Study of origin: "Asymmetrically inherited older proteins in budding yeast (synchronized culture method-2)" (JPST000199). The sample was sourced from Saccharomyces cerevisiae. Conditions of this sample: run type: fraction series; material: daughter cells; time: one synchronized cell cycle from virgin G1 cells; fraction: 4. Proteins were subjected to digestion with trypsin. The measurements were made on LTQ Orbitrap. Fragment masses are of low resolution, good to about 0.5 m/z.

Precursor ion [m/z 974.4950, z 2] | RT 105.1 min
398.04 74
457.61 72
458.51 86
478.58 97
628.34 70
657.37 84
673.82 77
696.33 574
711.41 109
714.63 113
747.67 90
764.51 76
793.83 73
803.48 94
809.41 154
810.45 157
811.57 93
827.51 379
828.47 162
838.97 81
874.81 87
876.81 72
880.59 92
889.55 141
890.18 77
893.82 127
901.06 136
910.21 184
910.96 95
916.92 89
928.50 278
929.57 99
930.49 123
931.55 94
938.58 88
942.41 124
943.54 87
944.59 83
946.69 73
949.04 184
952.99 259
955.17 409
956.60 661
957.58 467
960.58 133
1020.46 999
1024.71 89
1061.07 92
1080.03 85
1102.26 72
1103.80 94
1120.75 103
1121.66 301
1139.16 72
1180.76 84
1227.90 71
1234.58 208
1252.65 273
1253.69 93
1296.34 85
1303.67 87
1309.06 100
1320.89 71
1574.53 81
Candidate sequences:
1. VAPFADILTPNIPEC(cam)YK (90%)
Error: -2.9 ppm
Share of listed intensity explained: 37%
Bonds covered: 6 of 16
From protein: Hydroxymethylpyrimidine/phosphomethylpyrimidine kinase THI20 (THI20, Q08224)
Location: 150-166
Species: Saccharomyces cerevisiae
Neutral mass: 1946.975 Da
Assignments: y8 at 1020.46 | y5 at 696.33 | b8 at 827.51 | y9 or b11-H2O at 1121.66 | b9 at 928.50 | b12 at 1252.65 | y10 at 1234.58 | b8 iso1 at 828.47 | y6 at 809.41 | y15 2+ at 889.55 | b9 iso1 at 929.57 | b12 iso1 at 1253.69 | y15-H2O 2+ at 880.59